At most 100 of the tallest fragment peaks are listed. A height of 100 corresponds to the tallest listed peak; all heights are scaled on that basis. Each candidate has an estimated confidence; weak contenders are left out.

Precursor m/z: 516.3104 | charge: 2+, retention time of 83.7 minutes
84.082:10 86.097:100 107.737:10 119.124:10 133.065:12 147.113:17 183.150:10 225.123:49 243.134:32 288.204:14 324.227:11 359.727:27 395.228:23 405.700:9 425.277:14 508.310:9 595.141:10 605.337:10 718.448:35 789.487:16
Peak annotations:
147.113	y(1)
395.228	y(3)
508.310	y(4)
718.448	y(6)
359.727	y(6)²⁺
789.487	y(7)
243.134	b(2)
225.123	b(2)-H2O
324.227	internal PII
425.277	internal PIIT
84.082	Imm-K-NH3
86.097	Imm-L/I
Call: [+42.0106]-SIAPIITFK
Certainty: 99%
Could also be: -
PTMs: acetylation on the N-terminus
Theoretical neutral mass: 1030.6063 Da
Intensity explained: 80%
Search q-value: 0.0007
From protein: Pru domain-containing protein (ASPBRDRAFT_149654, A0A1L9UQ08)

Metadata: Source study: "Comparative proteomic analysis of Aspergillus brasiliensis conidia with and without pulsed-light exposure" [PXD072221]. Species sampled: Aspergillus brasiliensis CBS 101740. Shotgun proteomics compared Aspergillus brasiliensis conidia exposed to a high-fluence pulsed-light treatment (xenon lamp) with untreated conidia, to assess molecular alterations such as oxidative damage. Four biological replicates per condition, label-free. The sample: strain: CBS 101740; material: conidia; treatment: pulsed light; dose: 1.24 J/cm2. Protease for the digest: trypsin. Data acquired on Q Exactive HF.